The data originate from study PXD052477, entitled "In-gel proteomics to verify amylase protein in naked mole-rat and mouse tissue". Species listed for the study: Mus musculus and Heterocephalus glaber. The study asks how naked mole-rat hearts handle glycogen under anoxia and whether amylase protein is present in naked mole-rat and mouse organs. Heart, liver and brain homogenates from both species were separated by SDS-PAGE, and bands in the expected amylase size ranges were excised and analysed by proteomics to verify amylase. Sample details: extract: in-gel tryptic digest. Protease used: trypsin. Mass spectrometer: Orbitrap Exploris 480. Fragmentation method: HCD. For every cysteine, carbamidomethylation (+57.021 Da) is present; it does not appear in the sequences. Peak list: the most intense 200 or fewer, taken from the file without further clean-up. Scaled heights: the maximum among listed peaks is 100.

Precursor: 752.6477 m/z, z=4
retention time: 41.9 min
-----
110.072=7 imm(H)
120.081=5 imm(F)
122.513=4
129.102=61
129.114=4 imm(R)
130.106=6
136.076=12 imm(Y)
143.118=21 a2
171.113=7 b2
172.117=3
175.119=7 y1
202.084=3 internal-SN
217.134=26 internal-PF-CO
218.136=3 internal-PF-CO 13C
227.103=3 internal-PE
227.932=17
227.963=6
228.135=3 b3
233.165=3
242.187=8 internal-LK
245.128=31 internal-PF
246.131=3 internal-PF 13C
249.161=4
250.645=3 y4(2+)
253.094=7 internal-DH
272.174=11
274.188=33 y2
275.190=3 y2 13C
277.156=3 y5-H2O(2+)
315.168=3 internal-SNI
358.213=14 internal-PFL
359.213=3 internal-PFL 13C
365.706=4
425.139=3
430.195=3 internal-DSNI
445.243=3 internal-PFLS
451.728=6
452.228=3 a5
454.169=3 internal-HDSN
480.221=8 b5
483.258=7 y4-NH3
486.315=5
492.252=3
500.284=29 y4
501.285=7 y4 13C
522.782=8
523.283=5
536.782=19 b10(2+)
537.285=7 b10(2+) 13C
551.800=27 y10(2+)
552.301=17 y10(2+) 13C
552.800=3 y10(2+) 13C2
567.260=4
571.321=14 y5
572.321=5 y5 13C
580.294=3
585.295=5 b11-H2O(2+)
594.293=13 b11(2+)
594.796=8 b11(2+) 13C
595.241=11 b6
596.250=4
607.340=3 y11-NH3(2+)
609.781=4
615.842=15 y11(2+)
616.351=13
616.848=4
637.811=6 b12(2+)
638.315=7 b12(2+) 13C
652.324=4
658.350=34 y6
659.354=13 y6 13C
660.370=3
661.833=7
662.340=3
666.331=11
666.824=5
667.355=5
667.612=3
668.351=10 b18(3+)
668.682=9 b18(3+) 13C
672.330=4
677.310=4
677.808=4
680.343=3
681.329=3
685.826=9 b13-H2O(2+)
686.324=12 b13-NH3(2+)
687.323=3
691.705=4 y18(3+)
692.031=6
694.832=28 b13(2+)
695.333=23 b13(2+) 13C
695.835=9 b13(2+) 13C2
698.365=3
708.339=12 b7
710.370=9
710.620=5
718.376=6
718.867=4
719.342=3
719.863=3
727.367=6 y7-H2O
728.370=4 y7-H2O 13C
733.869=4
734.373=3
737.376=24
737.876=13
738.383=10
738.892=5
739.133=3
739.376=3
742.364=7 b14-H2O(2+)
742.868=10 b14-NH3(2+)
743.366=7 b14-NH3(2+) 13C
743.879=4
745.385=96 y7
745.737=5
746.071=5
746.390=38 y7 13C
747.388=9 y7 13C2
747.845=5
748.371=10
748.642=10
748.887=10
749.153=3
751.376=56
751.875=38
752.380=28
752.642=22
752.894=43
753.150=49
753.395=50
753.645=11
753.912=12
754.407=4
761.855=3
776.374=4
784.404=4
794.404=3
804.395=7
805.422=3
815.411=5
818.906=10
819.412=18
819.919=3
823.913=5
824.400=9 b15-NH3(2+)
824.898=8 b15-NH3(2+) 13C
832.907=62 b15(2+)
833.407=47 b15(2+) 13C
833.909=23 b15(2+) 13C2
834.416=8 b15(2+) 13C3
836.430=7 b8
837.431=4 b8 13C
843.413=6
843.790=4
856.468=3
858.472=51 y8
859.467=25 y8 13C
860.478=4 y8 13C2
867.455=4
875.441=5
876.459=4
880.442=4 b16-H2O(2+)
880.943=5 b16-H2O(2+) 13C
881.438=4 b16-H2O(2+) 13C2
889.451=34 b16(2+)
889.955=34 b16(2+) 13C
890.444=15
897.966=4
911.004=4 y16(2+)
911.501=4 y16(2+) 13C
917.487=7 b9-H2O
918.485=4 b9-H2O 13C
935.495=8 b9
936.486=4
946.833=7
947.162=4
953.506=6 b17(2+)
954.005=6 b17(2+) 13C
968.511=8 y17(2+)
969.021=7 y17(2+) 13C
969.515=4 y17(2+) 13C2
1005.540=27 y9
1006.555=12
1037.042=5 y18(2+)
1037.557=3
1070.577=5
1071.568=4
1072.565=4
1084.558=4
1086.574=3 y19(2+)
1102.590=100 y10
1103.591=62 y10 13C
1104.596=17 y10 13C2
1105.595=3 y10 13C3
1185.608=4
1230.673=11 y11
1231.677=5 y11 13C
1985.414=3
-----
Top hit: GLGDHDLKVHDSNIYIKPFLSSAPEVR
Probability: 99%
Mods: none | Monoisotopic mass: 3006.5563 Da | Mass error: +1.8 ppm | Cleavages seen: 22 of 26 | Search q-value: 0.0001 | Precursor neutral mass: 3006.562 Da